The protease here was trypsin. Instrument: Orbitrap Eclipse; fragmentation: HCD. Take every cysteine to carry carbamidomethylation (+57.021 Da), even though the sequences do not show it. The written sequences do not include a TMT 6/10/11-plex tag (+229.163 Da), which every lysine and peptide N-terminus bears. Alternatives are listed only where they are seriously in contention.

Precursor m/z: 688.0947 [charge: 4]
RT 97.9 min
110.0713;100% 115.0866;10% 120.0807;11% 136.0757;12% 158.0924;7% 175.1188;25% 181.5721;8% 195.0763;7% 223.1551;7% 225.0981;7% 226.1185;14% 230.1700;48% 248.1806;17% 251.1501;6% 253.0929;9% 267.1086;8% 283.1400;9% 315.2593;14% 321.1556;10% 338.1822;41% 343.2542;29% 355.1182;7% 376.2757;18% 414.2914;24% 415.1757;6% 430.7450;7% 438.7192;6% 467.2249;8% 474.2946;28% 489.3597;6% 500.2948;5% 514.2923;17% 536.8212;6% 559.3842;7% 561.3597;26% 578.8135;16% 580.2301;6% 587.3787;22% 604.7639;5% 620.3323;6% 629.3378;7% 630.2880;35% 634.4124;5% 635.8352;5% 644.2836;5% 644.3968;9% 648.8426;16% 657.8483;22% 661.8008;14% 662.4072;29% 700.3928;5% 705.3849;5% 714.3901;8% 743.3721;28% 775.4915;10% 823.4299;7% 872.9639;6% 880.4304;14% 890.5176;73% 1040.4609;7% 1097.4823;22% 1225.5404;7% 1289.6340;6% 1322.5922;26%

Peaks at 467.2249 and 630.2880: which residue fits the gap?
The interval measures 163.0631 and matches tyrosine (Y), residue mass 163.0633.

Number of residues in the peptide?
A total of 21 residues.

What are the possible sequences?
LAFTLDHETGLPQGCHIYEYR (99%)

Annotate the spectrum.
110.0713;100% [immonium H] 115.0866;10% [?] 120.0807;11% [immonium F] 136.0757;12% [immonium Y] 158.0924;7% [y1-NH3] 175.1188;25% [y1] 181.5721;8% [?] 195.0763;7% [?] 223.1551;7% [int HI-CO] 225.0981;7% [int DH-CO] 226.1185;14% [int PQ] 230.1700;48% [whole tag] 248.1806;17% [?] 251.1501;6% [int HI] 253.0929;9% [int DH] 267.1086;8% [int HE] 283.1400;9% [int PQG] 315.2593;14% [a1] 321.1556;10% [y2-NH3] 338.1822;41% [y2] 343.2542;29% [b1] 355.1182;7% [int GCH] 376.2757;18% [?] 414.2914;24% [b2] 415.1757;6% [?] 430.7450;7% [?] 438.7192;6% [?] 467.2249;8% [y3] 474.2946;28% [?] 489.3597;6% [?] 500.2948;5% [?] 514.2923;17% [b7++] 536.8212;6% [?] 559.3842;7% [?] 561.3597;26% [b3] 578.8135;16% [b8++] 580.2301;6% [int PQGCH] 587.3787;22% [?] 604.7639;5% [y9-NH3++] 620.3323;6% [b9-H2O++] 629.3378;7% [b9++] 630.2880;35% [y4] 634.4124;5% [a4] 635.8352;5% [?] 644.2836;5% [?] 644.3968;9% [b4-H2O] 648.8426;16% [b10-H2O++] 657.8483;22% [b10++] 661.8008;14% [y10++] 662.4072;29% [b4] 700.3928;5% [?] 705.3849;5% [b11-H2O++] 714.3901;8% [b11++] 743.3721;28% [y5] 775.4915;10% [b5] 823.4299;7% [?] 872.9639;6% [?] 880.4304;14% [y6] 890.5176;73% [b6] 1040.4609;7% [y7] 1097.4823;22% [y8] 1225.5404;7% [y9] 1289.6340;6% [?] 1322.5922;26% [y10]

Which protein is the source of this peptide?
DIS3-like exonuclease 2 (Dis3l2, Q8CI75), residues 554 to 574.

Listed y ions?
y1, y2, y3, y4, y5, y6, y7, y8, y9 and y10.

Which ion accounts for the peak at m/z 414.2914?
Identity of m/z 414.2914: b2 - the first 2 residues (LA), charge 1+.

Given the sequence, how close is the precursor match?
-1.3 ppm, based on a calculated m/z of 688.0956.